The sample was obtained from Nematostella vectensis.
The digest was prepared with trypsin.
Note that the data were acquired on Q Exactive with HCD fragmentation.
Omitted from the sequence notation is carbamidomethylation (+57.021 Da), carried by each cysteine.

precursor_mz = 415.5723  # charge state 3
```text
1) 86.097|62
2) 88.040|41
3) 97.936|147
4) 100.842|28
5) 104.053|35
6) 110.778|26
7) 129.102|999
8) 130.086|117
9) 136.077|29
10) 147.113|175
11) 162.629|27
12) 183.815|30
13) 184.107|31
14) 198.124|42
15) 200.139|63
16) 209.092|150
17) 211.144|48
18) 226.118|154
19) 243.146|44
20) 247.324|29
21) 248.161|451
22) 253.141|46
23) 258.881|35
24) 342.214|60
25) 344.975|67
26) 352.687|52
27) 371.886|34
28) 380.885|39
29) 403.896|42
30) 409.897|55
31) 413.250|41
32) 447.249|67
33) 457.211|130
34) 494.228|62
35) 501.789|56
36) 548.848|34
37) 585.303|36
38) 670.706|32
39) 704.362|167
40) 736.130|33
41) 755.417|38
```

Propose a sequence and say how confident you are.
NKVAKPLMN(deam)TK
Certainty: 0.99

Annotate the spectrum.
- 86.097: imm. L/I
- 104.053: imm. M
- 129.102: y1-18
- 130.086: y1-17
- 147.113: y1
- 198.124: b4-18(2+)
- 200.139: AK internal
- 211.144: PL internal
- 226.118: b2-17
- 243.146: b2
- 248.161: y2
- 342.214: b3
- 352.687: y6(2+)
- 409.897: precursor-17(3+)
- 413.250: b4
- 457.211: PLMN(deam) internal
- 494.228: y4
- 501.789: y9(2+)
- 704.362: y6